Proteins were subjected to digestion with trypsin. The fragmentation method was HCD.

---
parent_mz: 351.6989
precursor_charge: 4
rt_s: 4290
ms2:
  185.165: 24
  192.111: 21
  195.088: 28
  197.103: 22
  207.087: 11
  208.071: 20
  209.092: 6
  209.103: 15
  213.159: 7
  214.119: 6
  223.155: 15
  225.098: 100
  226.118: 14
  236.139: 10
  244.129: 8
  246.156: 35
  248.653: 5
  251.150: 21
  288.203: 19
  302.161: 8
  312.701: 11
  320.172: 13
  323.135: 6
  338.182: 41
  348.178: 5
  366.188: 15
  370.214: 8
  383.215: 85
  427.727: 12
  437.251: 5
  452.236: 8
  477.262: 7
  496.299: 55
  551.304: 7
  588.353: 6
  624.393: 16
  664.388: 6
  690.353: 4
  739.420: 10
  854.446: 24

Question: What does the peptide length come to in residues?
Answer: The peptide is 12 residues long.

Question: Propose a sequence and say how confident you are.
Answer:
1. LSHLVDDKIHAR: 99%

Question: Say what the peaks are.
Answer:
- 246.156: y2
- 383.215: y3
- 192.111: y3++
- 496.299: y4
- 248.653: y4++
- 624.393: y5
- 312.701: y5++
- 739.420: y6
- 370.214: y6++
- 854.446: y7
- 427.727: y7++
- 477.262: y8++
- 338.182: b3
- 366.188: y3-NH3
- 320.172: b3-H2O
- 185.165: internal LV-CO
- 197.103: internal SH-CO
- 207.087: internal SH-H2O
- 209.103: internal HA
- 213.159: internal LV
- 223.155: internal HL-CO
- 225.098: internal SH
- 244.129: internal DK
- 251.150: internal HL
- 437.251: internal SHLV

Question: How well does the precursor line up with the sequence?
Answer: The m/z should be 351.6993 in theory, so the error is -1.1 ppm.